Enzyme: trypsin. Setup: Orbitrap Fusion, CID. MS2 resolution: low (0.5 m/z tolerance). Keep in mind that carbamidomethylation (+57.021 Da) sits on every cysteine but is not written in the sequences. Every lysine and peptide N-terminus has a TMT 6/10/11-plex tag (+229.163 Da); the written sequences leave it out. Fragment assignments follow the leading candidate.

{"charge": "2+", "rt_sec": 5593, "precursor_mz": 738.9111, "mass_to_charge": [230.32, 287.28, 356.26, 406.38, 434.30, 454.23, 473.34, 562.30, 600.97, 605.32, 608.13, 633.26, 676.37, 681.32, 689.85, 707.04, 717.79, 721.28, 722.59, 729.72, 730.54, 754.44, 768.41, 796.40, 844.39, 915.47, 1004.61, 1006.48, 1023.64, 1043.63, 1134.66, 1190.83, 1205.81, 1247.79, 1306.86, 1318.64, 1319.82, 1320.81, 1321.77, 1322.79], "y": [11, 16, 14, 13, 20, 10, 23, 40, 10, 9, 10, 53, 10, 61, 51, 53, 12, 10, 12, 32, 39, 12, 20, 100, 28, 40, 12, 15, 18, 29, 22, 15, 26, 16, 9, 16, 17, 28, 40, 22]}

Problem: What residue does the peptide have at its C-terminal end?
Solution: Arginine, i.e. R.

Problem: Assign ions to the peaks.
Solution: 681.32 y6, 844.39 y7 +Y, 915.47 y8 +A, 1043.63 y9 +Q, 1190.83 y10 +F, 287.28 b1 +G, 434.30 b2 +F, 562.30 b3 +Q, 633.26 b4 +A, 796.40 b5 +Y, 1006.48 b7 +PL, 1134.66 b8 +Q, 1205.81 b9 +A, 454.23 y4-NH3, 406.38 a2, 605.32 a4, 768.41 a5, 729.72 precursor-H2O²⁺

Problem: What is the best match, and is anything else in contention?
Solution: GFQAYPLQAPR
Estimated confidence: 99%

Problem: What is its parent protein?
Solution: Zinc finger Sec23/Sec24-type domain-containing protein (PAPYR_10140, A0ABQ8UBK7), residues 552 to 562.

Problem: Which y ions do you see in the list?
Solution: y6, y7, y8, y9 and y10.